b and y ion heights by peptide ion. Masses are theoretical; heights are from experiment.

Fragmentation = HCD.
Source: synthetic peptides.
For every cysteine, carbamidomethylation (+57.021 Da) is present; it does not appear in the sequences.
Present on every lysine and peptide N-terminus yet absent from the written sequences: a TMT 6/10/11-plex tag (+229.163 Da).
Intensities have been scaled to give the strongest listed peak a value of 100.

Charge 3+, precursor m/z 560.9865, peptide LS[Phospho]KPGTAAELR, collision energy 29
175.119(26) "y(1)"
288.203(100) "y(2)"
343.254(9) "b(1)"
434.259(45) "b(3)^2"
510.253(6) "b(2)"
511.296(4) "b(5)^2"
559.320(4) "y(5)"
561.820(23) "b(6)^2"
586.353(40) "y(9)^2"
597.338(5) "b(7)^2"
632.857(11) "b(8)^2"
697.378(80) "b(9)^2"
753.920(12) "b(10)^2"
814.442(40) "y(8)"

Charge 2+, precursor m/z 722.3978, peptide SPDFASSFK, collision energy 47
317.202(78) "b(1)"
376.276(44) "y(1)"
523.344(21) "y(2)"
529.282(100) "b(3)"
610.376(18) "y(3)"
676.350(22) "b(4)"
697.408(17) "y(4)"
747.387(11) "b(5)"
768.445(10) "y(5)"
834.419(6) "b(6)"
915.514(6) "y(6)"
921.452(3) "b(7)"
1030.541(2) "y(7)"
1127.593(4) "y(8)"

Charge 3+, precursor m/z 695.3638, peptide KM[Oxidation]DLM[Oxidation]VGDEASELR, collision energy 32
175.119(38) "y(1)"
288.203(100) "y(2)"
294.218(5) "b(1)^2"
367.735(2) "b(2)^2"
417.246(5) "y(3)"
425.249(84) "b(3)^2"
481.791(20) "b(4)^2"
488.241(2) "y(9)^2"
504.278(7) "y(4)"
555.309(22) "b(5)^2"
575.315(26) "y(5)"
587.428(3) "b(1)"
604.843(9) "b(6)^2"
633.354(6) "b(7)^2"
690.867(20) "b(8)^2"
704.357(50) "y(6)"
755.388(17) "b(9)^2"
790.907(9) "b(10)^2"
819.384(10) "y(7)"
834.423(9) "b(11)^2"
849.490(5) "b(3)"
876.406(53) "y(8)"
898.944(19) "b(12)^2"
955.486(5) "b(13)^2"
975.474(31) "y(9)"
1122.510(7) "y(10)"
1235.594(14) "y(11)"

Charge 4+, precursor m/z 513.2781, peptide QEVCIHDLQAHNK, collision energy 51
314.192(7) "y(3)^2"
358.229(45) "b(1)"
376.276(24) "y(1)"
487.271(100) "b(2)"
490.319(40) "y(2)"
498.760(4) "b(6)^2"
556.274(16) "b(7)^2"
586.340(41) "b(3)"
627.378(9) "y(3)"
698.415(5) "y(4)"
746.370(36) "b(4)"
859.455(12) "b(5)"

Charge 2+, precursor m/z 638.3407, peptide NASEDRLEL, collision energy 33
132.102(5) "y(1)"
261.145(6) "y(2)"
344.213(39) "b(1)"
415.250(22) "b(2)"
451.730(68) "b(6)^2"
502.282(18) "b(3)"
508.272(12) "b(7)^2"
530.330(76) "y(4)"
572.793(100) "b(8)^2"
631.325(76) "b(4)"
645.357(59) "y(5)"
746.352(62) "b(5)"
774.399(5) "y(6)"
861.431(14) "y(7)"
932.468(20) "y(8)"